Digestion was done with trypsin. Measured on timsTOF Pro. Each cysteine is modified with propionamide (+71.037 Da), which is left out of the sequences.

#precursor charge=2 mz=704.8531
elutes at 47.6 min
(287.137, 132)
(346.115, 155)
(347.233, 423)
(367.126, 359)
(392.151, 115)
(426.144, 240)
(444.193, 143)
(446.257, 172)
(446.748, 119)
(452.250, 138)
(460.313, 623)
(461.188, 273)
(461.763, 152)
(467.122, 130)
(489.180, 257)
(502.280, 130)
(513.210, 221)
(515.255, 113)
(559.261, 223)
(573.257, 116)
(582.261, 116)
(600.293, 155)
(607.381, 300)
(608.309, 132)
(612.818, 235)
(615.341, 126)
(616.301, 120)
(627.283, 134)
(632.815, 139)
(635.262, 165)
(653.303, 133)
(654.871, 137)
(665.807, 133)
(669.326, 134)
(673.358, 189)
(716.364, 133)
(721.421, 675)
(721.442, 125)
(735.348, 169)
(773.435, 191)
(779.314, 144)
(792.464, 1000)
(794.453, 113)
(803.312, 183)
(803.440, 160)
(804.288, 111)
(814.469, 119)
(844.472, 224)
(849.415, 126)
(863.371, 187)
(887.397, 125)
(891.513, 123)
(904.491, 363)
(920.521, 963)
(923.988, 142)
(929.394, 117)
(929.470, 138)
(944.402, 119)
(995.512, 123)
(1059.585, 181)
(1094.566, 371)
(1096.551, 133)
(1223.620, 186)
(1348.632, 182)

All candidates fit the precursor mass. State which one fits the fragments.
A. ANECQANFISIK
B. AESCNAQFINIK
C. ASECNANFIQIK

A, peptide ANECQANFISIK. b and y ions matched: 10 for A, 1 for B and 1 for C.

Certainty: 99%
Marked peaks: {"792.46": "y(7)", "920.52": "y(8)", "721.42": "y(6)", "460.31": "y(4)", "347.23": "y(3)", "1094.57": "y(9)", "607.38": "y(5)", "489.18": "b(4)", "1223.62": "y(10)", "452.25": "y(8)-NH3^2+", "669.33": "y(11)^2+", "287.14": "a(3)"}